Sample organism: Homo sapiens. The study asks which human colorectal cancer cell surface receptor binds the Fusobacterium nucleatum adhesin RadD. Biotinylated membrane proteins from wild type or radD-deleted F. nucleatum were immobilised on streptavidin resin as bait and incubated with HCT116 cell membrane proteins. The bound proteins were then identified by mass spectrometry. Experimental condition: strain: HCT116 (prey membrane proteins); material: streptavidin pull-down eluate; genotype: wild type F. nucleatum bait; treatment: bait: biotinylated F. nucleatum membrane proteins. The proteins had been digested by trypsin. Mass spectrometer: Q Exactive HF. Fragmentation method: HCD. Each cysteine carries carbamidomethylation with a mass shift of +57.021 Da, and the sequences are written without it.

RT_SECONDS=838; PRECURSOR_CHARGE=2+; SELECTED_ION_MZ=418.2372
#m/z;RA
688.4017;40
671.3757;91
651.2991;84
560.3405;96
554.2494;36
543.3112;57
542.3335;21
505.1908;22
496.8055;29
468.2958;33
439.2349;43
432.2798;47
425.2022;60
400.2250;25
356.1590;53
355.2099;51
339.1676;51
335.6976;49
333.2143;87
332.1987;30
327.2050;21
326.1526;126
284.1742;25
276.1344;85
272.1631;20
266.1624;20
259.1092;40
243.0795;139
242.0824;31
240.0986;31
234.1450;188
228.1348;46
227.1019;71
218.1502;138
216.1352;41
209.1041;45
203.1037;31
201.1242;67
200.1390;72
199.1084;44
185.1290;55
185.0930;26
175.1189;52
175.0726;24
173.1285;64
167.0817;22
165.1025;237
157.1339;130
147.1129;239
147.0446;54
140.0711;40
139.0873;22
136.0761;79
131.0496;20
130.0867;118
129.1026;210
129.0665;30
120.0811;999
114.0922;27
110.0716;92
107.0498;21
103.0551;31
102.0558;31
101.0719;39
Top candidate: FQQVVSK [high]
Modified residues: none
Formula: C38H62N10O11
Precursor mass error: -0.1 ppm
Backbone bonds with an ion: 6 of 6
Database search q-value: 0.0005
From protein: Osteopetrosis-associated transmembrane protein 1 (OSTM1, Q86WC4)
Location: 119-125
Organism: Homo sapiens
Observed mass: 834.460 Da
Assigned peaks: 101.0719 = Imm-Q, 120.0811 = Imm-F, 129.1026 = y(1)-H2O, 130.0867 = y(1)-NH3, 147.1129 = y(1), 200.1390 = internal-QV-CO, 216.1352 = y(2)-H2O, 228.1348 = internal-QV, 234.1450 = y(2), 259.1092 = b(2)-NH3, 272.1631 = y(5)-NH3 2+, 276.1344 = b(2), 327.2050 = internal-QVV, 333.2143 = y(3), 335.6976 = y(6)-H2O 2+, 432.2798 = y(4), 542.3335 = y(5)-H2O, 543.3112 = y(5)-NH3, 560.3405 = y(5), 671.3757 = y(6)-NH3, 688.4017 = y(6)